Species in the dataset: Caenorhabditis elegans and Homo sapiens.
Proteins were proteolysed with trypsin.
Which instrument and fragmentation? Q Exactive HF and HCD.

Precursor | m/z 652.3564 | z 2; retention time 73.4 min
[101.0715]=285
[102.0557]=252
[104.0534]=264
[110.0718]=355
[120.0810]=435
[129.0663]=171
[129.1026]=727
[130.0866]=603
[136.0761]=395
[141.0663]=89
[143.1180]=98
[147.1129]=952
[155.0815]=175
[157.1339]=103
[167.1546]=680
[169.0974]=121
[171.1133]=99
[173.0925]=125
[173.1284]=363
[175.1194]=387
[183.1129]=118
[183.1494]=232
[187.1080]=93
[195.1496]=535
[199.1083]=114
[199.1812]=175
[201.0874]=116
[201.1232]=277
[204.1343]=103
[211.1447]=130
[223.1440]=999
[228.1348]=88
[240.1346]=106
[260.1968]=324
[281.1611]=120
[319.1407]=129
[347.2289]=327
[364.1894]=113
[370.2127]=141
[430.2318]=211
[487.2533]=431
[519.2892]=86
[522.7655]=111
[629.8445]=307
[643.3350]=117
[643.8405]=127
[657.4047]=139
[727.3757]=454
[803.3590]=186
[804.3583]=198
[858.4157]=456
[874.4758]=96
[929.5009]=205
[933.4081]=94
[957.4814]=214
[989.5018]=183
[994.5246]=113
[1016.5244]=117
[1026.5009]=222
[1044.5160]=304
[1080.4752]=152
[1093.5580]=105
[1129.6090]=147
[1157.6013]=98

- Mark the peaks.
  147.1129 is y1 +K; 260.1968 is y2 +L; 347.2289 is y3 +S; 727.3757 is b6; 364.1894 is b6^2; 858.4157 is b7 +M; 957.4814 is b8 +V; 1044.5160 is b9 +S; 522.7655 is b9^2; 1157.6013 is b10 +L; 129.1026 is y1-H2O; 130.0866 is y1-NH3; 1026.5009 is b9-H2O; 1016.5244 is a9; 1129.6090 is a10; 643.8405 is p-NH3^2; 101.0715 is imm Q; 102.0557 is imm E; 104.0534 is imm M

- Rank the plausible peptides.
  RQLEAEMVSLK
Assignment confidence: secure, 98%